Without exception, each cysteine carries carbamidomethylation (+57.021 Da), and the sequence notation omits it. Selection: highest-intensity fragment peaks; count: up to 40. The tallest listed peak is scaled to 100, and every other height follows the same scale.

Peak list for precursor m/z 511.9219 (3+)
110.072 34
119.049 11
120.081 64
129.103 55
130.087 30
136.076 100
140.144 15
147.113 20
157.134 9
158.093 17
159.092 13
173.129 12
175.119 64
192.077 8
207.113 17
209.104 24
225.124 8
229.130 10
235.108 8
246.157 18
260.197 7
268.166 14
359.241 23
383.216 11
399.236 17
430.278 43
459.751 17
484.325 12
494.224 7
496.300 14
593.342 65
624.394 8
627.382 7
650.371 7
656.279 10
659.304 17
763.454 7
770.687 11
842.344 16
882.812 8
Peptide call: AHN[+0.9840]AFGGEGVYAIAR (90%)
Precursor mass error: +4.3 ppm; Bond coverage: 8 of 14; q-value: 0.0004; Source protein: Proprotein convertase subtilisin/kexin type 9 (PCSK9, Q8NBP7); Taxon: Homo sapiens; Observed mass: 1532.744 Da; Order not fixed by the main ion series: A1-H2, N3-G7, E8-G9
Explained peaks:
y1 175.119
y2 246.157
y3 359.241
y4 430.278
y5 593.342
b2 209.104
b7 656.279
b9 842.344
y1-17 158.093
y2-17 229.130
internal-YA-28 207.113
internal-YA 235.108
Imm-H 110.072
Imm-F 120.081
Imm-Y 136.076

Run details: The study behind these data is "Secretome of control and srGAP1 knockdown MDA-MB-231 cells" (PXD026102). The sample analysed here came from Homo sapiens. Sample details: strain: MDA-MB-231; material: conditioned medium (secretome); health: breast cancer; time: 48 h conditioning. The proteins underwent trypsin digestion. What were the spectra measured on? Q Exactive HF.